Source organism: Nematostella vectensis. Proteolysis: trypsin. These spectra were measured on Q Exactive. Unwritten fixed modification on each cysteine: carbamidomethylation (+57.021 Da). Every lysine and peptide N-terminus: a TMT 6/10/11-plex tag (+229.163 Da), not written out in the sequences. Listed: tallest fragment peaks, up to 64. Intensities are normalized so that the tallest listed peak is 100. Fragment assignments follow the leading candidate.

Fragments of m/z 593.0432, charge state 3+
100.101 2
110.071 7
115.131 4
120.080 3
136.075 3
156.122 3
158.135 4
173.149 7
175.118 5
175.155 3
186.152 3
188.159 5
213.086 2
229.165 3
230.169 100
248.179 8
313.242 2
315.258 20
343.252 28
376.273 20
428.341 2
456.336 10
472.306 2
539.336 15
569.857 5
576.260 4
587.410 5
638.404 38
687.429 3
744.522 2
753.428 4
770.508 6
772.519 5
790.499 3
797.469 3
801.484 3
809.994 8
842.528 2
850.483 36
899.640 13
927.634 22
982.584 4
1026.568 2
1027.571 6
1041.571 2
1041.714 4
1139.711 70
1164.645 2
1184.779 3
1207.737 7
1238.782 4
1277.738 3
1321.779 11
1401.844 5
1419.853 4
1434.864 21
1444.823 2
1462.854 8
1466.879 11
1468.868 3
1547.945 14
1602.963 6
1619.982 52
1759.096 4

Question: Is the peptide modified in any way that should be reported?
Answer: No reportable modification.

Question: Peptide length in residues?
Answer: It has 9 residues.

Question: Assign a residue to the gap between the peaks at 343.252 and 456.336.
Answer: The gap amounts to 113.084; the matching residue is leucine or isoleucine (L/I) at residue mass 113.084.

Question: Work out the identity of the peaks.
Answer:
376.27,y1
539.34,y2
638.40,y3
753.43,y4
850.48,y5
1207.74,y6
1321.78,y7
1434.86,y8
343.25,b1
456.34,b2
927.63,b4
1139.71,b6
1238.78,b7
1401.84,b8
315.26,a1
428.34,a2
899.64,a4
213.09,int. PD
472.31,int. NK
136.08,Y immonium
230.17,whole tag

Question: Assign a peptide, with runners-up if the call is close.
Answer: IINKPDVYK
Confidence: 0.99
Other possibilities: none close

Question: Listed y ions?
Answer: y1, y2, y3, y4, y5, y6, y7 and y8.